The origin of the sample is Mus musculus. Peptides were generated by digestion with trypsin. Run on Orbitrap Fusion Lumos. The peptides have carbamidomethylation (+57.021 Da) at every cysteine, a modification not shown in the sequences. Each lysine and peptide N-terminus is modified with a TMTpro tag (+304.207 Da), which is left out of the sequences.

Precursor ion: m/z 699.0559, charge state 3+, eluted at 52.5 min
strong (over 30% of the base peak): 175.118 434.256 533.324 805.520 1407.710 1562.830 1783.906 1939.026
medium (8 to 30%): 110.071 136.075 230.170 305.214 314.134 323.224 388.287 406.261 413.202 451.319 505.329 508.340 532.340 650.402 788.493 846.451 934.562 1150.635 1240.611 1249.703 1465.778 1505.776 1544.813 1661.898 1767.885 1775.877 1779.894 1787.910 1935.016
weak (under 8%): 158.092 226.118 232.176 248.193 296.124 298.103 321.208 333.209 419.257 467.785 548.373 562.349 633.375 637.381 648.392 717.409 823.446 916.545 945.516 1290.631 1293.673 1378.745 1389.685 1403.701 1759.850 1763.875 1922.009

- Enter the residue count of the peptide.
  A total of 13 residues.

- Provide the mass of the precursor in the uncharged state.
  A neutral mass of 2094.146 Da follows from (m/z − 1.00728) × 3.

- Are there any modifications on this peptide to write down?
  No.

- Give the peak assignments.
  y1+ (175.118); y4+ (805.520); y5+ (934.562); y5++ (467.785); y7+ (1150.635); y8+ (1249.703); y9+ (1378.745); y10+ (1465.778); y11+ (1562.830); y12+ (1661.898); b1+ (434.256); b2+ (533.324); b4+ (717.409); b5+ (846.451); b6+ (945.516); b9+ (1290.631); y1-NH3+ (158.092); y4-NH3+ (788.493); y5-H2O+ (916.545); y11-H2O+ (1544.813); a1+ (406.261); a2+ (505.329); internal-PSE-H2O (296.124); internal-PSE (314.134); internal-VPSE (413.202); whole tag (305.214)

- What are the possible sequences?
  EVPSEVSEEPTKR (confident, 99%)

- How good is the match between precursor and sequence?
  The calculated m/z is 699.0557, so the error is +0.2 ppm.

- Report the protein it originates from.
  Unconventional prefoldin RPB5 interactor (Uri1, Q3TLD5), residues 506 to 518.

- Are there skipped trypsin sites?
  Missed cleavage count: 1; located after K12.